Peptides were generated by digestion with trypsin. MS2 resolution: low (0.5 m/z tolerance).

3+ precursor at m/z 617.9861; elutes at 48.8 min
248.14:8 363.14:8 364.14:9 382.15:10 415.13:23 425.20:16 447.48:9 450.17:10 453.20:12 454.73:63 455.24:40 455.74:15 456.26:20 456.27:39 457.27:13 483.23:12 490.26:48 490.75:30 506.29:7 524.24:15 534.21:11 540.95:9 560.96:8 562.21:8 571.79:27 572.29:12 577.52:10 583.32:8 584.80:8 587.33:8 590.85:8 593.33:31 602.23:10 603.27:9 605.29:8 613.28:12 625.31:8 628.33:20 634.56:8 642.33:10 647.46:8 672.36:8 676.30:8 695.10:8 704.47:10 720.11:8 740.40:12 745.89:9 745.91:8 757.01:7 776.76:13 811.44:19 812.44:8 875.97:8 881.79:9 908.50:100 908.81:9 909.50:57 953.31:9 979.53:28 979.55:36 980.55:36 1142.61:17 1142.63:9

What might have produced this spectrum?
TNFSFLYAPAFHPALR, probability 99%

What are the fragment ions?
363.14 = b3+ | 450.17 = b4+ | 454.73 = y8++ | 456.27 = y4+ | 457.27 = y4+ iso1 | 490.26 = y9++ | 571.79 = y10++ | 593.33 = y5+ | 628.33 = y11++ | 740.40 = y6+ | 745.89 = y13++ | 811.44 = y7+ | 812.44 = y7+ iso1 | 875.97 = y15++ | 908.50 = y8+ | 979.55 = y9+ | 1142.61 = y10+